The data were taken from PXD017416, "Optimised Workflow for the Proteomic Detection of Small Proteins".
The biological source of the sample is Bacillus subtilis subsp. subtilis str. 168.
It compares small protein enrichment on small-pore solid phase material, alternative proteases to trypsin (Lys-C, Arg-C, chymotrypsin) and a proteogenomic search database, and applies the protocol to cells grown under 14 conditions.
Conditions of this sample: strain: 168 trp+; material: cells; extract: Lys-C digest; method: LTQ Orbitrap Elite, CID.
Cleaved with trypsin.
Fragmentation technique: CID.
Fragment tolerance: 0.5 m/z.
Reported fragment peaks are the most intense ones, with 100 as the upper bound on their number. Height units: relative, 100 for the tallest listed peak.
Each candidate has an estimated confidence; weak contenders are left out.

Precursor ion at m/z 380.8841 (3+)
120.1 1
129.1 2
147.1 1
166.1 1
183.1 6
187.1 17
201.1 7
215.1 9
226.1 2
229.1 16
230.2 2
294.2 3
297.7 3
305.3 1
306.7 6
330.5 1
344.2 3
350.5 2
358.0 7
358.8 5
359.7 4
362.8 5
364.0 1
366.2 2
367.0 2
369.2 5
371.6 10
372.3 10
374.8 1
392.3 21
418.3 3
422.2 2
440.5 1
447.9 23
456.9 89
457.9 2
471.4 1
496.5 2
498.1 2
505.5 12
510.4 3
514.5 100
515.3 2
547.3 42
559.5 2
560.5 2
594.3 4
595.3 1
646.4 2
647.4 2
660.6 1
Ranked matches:
#1 LDEPVRAVNK - almost certain
PTMs: none | Molecular formula: C49H85N15O16 | Error: +0.5 ppm | Share of listed intensity explained: 61% | Source protein: Probable glycine dehydrogenase (decarboxylating) subunit 1 (gcvPA, P54376) | Protein positions: 390-399 | Observed mass: 1139.630 Da | Order taken from the database: P4-V5, R6-K10
Interpreted peaks:
mz,ion
294.2,y5^2
392.3,y7^2
456.9,y8^2
514.5,y9^2
229.1,b2
358.0,b3
447.9,y8-H2O^2
505.5,y9-H2O^2
201.1,a2